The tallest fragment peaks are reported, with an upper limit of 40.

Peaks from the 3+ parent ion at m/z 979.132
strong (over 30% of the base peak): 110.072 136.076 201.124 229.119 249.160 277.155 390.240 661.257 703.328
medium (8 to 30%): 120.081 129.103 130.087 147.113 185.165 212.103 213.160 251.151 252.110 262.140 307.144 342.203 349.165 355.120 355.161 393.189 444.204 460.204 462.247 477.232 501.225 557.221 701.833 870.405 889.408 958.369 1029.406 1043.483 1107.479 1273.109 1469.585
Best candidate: DLVPNHLSYYLYNHVAM(+15.99)WPEQSDK, probable
Modifications: oxidation on M17
Chemical formula: C134H191N33O40S
Matched intensity: 76%
Backbone bonds with an ion: 7 of 23
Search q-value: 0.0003
Taxon: Homo sapiens
Order not shown by the fragments: D1-L2, V3-V15, A16-M17, P19-E20, Q21-S22
Peak labels:
  229.119 b2
  277.155 internal-YL
  201.124 a2
  110.072 Imm-H
  136.076 Imm-Y
  249.160 internal-YL-CO
  703.328 y6
  1107.479 y9
  349.165 internal-PNH
  1043.483 y9-CH4SO
  147.113 y1
  889.408 y7
  185.165 internal-LV-CO
  212.103 internal-PN
  129.103 y1-H2O
  477.232 y4
  130.087 y1-NH3
  462.247 internal-PNHL
  213.160 internal-LV
  262.140 y2
  252.110 internal-NH
  251.151 internal-HL
  557.221 internal-PEQSD
  355.161 internal-PEQ
  460.204 y4-NH3

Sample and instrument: The sample was sourced from Homo sapiens. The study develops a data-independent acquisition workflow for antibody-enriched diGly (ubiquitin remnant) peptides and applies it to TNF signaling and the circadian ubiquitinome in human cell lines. The protein sample was treated with trypsin for digestion. Mass spectrometer Q Exactive, fragmentation HCD.